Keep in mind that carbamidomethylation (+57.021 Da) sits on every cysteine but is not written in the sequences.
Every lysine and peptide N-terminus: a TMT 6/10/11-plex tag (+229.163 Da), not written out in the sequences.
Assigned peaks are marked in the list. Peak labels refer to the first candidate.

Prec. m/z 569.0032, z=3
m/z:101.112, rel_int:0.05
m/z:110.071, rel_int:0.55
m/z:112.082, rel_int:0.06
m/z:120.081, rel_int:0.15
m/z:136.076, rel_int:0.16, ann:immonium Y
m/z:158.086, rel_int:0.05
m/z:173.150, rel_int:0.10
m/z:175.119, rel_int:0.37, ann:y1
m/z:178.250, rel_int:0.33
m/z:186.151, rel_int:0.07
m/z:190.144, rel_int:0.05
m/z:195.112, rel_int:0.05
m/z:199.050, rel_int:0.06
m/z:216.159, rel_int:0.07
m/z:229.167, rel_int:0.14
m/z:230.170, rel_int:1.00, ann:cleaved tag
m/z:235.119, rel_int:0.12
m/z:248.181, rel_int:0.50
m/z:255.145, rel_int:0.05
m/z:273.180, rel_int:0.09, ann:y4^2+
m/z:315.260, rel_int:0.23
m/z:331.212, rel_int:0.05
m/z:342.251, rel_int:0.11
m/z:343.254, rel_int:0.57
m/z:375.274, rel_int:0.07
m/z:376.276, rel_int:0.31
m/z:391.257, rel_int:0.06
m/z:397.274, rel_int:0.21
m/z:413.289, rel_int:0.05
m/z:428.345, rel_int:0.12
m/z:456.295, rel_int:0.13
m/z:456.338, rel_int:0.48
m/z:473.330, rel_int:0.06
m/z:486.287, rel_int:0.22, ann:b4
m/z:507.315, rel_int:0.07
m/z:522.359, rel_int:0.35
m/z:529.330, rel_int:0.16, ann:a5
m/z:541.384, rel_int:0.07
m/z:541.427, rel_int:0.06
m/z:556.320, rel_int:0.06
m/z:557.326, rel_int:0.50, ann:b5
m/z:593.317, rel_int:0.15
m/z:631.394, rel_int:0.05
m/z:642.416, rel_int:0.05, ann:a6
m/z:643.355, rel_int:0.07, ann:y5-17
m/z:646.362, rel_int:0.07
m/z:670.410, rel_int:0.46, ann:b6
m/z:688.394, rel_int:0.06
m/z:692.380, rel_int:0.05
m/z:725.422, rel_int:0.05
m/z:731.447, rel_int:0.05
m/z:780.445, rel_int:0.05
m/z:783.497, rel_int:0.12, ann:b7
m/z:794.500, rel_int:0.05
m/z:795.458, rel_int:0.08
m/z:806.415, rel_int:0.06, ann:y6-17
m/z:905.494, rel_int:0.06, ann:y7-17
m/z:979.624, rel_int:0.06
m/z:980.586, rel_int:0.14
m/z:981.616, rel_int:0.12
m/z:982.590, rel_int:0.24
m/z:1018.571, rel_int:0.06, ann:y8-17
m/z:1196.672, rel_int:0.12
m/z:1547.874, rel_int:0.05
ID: GAAGALLVYDITRR
Chance of being right: 90%
Calculated mass: 1703.9885 Da
Residues whose order the peaks leave open: G1-G4, V8-D10, I11-R13

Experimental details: The biological source of the sample is Homo sapiens. Proteins were subjected to digestion with trypsin. The instrument in this experiment was Q Exactive.